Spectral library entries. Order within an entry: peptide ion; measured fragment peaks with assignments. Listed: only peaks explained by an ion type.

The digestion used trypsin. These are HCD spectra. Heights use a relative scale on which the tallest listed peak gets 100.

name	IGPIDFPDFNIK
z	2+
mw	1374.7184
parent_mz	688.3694
|m/e|I|label|
|:-:|:-:|:-:|
|147.113|37|y1+|
|268.166|25|b3+|
|326.170|24|PID internal|
|521.313|31|y4+|
|733.383|100|y6+|
|880.465|40|y7+|
|995.494|73|y8+|
|1108.574|29|y9+|
How sure: 99%

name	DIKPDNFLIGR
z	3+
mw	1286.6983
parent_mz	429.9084
|m/e|I|label|
|:-:|:-:|:-:|
|143.117|3|IG-CO internal|
|158.093|10|y1-NH3+|
|171.113|4|IG internal|
|175.119|28|y1+|
|201.123|45|a2+|
|213.086|4|PD internal|
|215.114|12|y2-NH3+|
|226.155|5|KP internal|
|229.119|5|b2+|
|229.661|4|y4++|
|232.141|32|y2+|
|327.130|10|PDN internal|
|328.198|5|y3-NH3+|
|345.225|100|y3+|
|455.226|6|KPDN internal|
|458.310|50|y4+|
|474.200|5|PDNF internal|
|530.301|4|y9++|
|569.292|5|b5+|
|605.380|9|y5+|
|666.316|6|b6-NH3+|
|683.344|17|b6+|
|719.430|3|y6+|
|813.369|4|b7-NH3+|
|830.403|8|b7+|
|931.500|4|y8+|
How sure: 99%